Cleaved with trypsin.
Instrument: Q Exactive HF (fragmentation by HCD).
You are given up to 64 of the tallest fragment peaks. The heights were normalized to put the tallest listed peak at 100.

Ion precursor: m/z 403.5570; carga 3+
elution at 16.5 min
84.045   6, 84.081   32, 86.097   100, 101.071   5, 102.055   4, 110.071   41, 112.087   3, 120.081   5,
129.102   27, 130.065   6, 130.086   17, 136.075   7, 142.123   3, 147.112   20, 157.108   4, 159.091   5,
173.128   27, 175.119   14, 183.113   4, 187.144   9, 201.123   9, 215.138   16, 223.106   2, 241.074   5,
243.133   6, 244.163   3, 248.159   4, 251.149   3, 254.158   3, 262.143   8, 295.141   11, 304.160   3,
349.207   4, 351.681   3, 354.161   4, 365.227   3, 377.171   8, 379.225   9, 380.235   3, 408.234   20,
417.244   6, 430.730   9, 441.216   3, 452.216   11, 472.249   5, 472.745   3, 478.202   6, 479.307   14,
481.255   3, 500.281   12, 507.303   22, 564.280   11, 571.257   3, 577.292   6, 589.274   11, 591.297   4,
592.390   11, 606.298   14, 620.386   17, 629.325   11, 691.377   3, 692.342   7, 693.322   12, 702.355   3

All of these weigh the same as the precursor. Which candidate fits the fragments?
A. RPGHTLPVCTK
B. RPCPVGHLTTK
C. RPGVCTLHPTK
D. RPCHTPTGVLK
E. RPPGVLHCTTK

The answer is E, RPPGVLHCTTK.

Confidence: 99%
Ions assigned: imm(L/I) at 86.10; imm(H) at 110.07; imm(K-NH3) at 84.08; y1-H2O at 129.10; b5 at 507.30; y1 at 147.11; b4 at 408.23; b6 at 620.39; y1-NH3 at 130.09; a5 at 479.31; y5^2 at 295.14; y5 at 589.27; y4 at 452.22; a6 at 592.39; b7^2 at 379.23; b8^2 at 430.73; int HC at 241.07; b9-H2O^2 at 472.25; y3 at 349.21; y2 at 248.16; int LHC at 354.16; y6^2 at 351.68; y6 at 702.36; int LH at 251.15; imm(R-NH3) at 112.09; b9^2 at 481.26; b2 at 254.16; b9-NH3^2 at 472.75